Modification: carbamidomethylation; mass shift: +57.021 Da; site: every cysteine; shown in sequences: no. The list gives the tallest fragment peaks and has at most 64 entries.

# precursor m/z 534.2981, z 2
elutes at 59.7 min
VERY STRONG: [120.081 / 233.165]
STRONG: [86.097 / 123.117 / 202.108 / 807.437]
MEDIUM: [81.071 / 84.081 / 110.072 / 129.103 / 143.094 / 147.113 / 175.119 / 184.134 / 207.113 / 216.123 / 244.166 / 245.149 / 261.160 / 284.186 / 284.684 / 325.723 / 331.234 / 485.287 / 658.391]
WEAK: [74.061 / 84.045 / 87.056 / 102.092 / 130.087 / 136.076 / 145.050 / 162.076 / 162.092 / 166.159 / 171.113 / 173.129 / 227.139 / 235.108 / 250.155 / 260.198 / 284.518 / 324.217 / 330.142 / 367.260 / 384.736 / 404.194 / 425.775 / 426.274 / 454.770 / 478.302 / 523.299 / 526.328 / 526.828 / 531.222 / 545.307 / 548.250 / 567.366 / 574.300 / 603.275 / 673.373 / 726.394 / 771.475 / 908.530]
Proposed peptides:
- FIGSNAFALK	99%
Modifications: none; Calculated monoisotopic mass: 1066.5811 Da; Taxon: Ectocarpus siliculosus; Measured neutral mass: 1066.582 Da; Stretches of unproven order: F1-I2, G3-A6
Annotation:
m/z 120.081: imm F
m/z 233.165: a2
m/z 86.097: imm L/I
m/z 807.437: y8
m/z 84.081: imm K-NH3
m/z 129.103: y1-H2O
m/z 261.160: b2
m/z 331.234: y3
m/z 147.113: y1
m/z 404.194: int(NAFA)
m/z 330.142: int(GSNA)
m/z 130.087: y1-NH3
m/z 478.302: y4
m/z 260.198: y2
m/z 87.056: imm N
m/z 171.113: int(IG)

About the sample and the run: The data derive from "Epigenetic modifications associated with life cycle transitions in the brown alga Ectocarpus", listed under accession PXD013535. Sample origin: Ectocarpus siliculosus. Recorded for this sample: strain: Ec32; material: histones from isolated nuclei; extract: acid-extracted histones, SDS-PAGE gel band, protease digest. Digestion: trypsin. Acquisition: HCD on Q Exactive HF-X.